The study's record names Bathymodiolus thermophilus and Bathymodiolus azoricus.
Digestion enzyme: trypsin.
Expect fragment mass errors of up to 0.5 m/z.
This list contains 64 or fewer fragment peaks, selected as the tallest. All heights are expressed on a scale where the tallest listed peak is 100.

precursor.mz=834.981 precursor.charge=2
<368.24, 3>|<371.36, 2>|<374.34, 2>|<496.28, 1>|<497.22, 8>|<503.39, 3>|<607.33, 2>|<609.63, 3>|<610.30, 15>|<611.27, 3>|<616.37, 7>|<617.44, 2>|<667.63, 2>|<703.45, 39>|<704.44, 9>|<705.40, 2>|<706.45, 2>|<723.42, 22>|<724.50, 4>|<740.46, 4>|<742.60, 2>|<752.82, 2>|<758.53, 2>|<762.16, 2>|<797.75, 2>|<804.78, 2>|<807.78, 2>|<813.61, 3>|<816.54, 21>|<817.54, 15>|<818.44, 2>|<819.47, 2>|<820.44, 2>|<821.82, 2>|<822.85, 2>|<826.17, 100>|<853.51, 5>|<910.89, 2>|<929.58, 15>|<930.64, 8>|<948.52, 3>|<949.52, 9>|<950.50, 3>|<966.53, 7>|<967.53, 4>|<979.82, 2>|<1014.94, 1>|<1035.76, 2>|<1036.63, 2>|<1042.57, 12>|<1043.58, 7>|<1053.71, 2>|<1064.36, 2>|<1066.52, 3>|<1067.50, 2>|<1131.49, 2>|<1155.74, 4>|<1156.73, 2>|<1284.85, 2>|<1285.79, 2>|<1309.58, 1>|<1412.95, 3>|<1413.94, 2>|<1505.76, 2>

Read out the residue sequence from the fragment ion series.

The precursor appears at m/z 834.981 with charge 2+; its neutral mass is 1667.947 Da.

y ions read from the C-terminal end; the starting point is water plus a proton (19.018):
y? 374.34: +355.32 = a gap (residues unknown)
y? 503.39: +129.05 = E
y? 616.37: +112.98 = L/I
y? 703.45: +87.08 = S
y? 816.54: +113.09 = L/I
y? 929.58: +113.04 = L/I
y? 1042.57: +112.99 = L/I
y? 1155.74: +113.17 = L/I
y? 1412.95: +257.21 = a gap, perhaps A + W, or E + K/Q, or R + T
Difference between MH+ and the last y ion: 256.00 = maybe K/Q + K/Q

b series, reading in from the N-terminus, initial value a proton (1.007):
b? 740.46: +739.45 = a gap (residues unknown)
b? 853.51: +113.05 = L/I
b? 966.53: +113.02 = L/I
b? 1053.71: +87.18 = S

Combined: <gap 256.00><gap 257.21>LLLLSLE<gap 355.32>. These steps give only the mass of each gap. Leu and Ile weigh the same, so both are written L.

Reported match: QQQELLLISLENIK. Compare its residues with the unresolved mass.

Gap 256.00 -> QQ (256.117)
Gap 257.21 -> QE (257.101)
Gap 355.32 -> NIK (355.222)
The whole peptide comes to 1667.946 Da, against 1667.947 measured.

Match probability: 0.99
Ions assigned:
* 374.34 = y3 +NIK
* 503.39 = y4 +E
* 616.37 = y5 +L
* 703.45 = y6 +S
* 816.54 = y7 +I
* 929.58 = y8 +L
* 1042.57 = y9 +L
* 1155.74 = y10 +L
* 1412.95 = y12 +QE
* 740.46 = b6
* 853.51 = b7 +L
* 966.53 = b8 +I
* 1053.71 = b9 +S
* 368.24 = b3-NH3
* 496.28 = b4-H2O
* 497.22 = b4-NH3
* 610.30 = b5-NH3
* 723.42 = b6-NH3
* 948.52 = b8-H2O
* 949.52 = b8-NH3
* 1036.63 = b9-NH3
* 826.17 = parent-H2O²⁺
* 611.27 = b5-NH3 iso1
* 617.44 = y5 iso1
* 704.44 = y6 iso1
* 724.50 = b6-NH3 iso1
* 817.54 = y7 iso1
* 930.64 = y8 iso1
* 950.50 = b8-NH3 iso1
* 967.53 = b8 iso1
* 1043.58 = y9 iso1
* 1156.73 = y10 iso1
* 1413.94 = y12 iso1